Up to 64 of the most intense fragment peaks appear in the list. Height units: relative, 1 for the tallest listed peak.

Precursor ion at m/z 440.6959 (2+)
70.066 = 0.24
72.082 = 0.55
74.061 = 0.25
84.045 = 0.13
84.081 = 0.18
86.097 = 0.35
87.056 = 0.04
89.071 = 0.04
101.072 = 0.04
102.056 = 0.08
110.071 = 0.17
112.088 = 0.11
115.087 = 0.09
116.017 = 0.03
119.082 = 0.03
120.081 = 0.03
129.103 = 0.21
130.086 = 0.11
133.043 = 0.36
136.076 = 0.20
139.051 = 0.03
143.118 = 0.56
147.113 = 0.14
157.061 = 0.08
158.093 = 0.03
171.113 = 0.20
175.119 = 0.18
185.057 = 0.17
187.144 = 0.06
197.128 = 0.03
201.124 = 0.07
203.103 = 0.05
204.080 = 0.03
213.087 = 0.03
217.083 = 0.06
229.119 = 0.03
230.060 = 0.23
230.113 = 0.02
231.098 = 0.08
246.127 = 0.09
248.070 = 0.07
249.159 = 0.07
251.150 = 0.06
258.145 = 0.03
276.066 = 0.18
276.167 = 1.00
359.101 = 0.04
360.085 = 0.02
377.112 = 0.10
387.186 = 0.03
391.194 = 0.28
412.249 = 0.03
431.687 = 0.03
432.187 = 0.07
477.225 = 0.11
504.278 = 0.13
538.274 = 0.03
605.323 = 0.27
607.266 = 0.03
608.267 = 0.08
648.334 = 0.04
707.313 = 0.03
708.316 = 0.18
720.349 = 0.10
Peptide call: C(cam)DTIDTR [99%]
Modified residues: carbamidomethylation on C1; Elemental formula: C33H57N11O15S; Theoretical neutral mass: 879.3756 Da; Precursor error: +1.8 ppm; Share of listed intensity explained: 42%; Cleavages seen: 6 of 6; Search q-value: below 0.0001; Source protein: Kin of IRRE-like protein 1 (Kirrel1, Q80W68); Species: Mus musculus; Observed mass: 879.377 Da
Marked peaks:
70.066 = 0.24 unknown
72.082 = 0.55 unknown
74.061 = 0.25 immonium T
84.045 = 0.13 unknown
84.081 = 0.18 unknown
86.097 = 0.35 immonium L/I
87.056 = 0.04 unknown
89.071 = 0.04 unknown
101.072 = 0.04 unknown
102.056 = 0.08 unknown
110.071 = 0.17 unknown
112.088 = 0.11 immonium R-NH3
115.087 = 0.09 unknown
116.017 = 0.03 unknown
119.082 = 0.03 unknown
120.081 = 0.03 unknown
129.103 = 0.21 unknown
130.086 = 0.11 unknown
133.043 = 0.36 a1
136.076 = 0.20 unknown
139.051 = 0.03 unknown
143.118 = 0.56 unknown
147.113 = 0.14 unknown
157.061 = 0.08 unknown
158.093 = 0.03 y1-NH3
171.113 = 0.20 unknown
175.119 = 0.18 y1
185.057 = 0.17 unknown
187.144 = 0.06 unknown
197.128 = 0.03 unknown
201.124 = 0.07 unknown
203.103 = 0.05 unknown
204.080 = 0.03 unknown
213.087 = 0.03 unknown
217.083 = 0.06 unknown
229.119 = 0.03 unknown
230.060 = 0.23 unknown
230.113 = 0.02 unknown
231.098 = 0.08 unknown
246.127 = 0.09 unknown
248.070 = 0.07 a2
249.159 = 0.07 unknown
251.150 = 0.06 unknown
258.145 = 0.03 unknown
276.066 = 0.18 b2
276.167 = 1.00 y2
359.101 = 0.04 b3-H2O
360.085 = 0.02 unknown
377.112 = 0.10 b3
387.186 = 0.03 unknown
391.194 = 0.28 y3
412.249 = 0.03 unknown
431.687 = 0.03 p-H2O^2
432.187 = 0.07 p-NH3^2
477.225 = 0.11 unknown
504.278 = 0.13 y4
538.274 = 0.03 unknown
605.323 = 0.27 y5
607.266 = 0.03 unknown
608.267 = 0.08 unknown
648.334 = 0.04 unknown
707.313 = 0.03 unknown
708.316 = 0.18 unknown
720.349 = 0.10 y6

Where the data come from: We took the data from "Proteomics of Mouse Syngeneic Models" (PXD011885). Organism(s): Mus musculus. The proteins had been digested by trypsin. MS/MS on Q Exactive, fragmentation by HCD.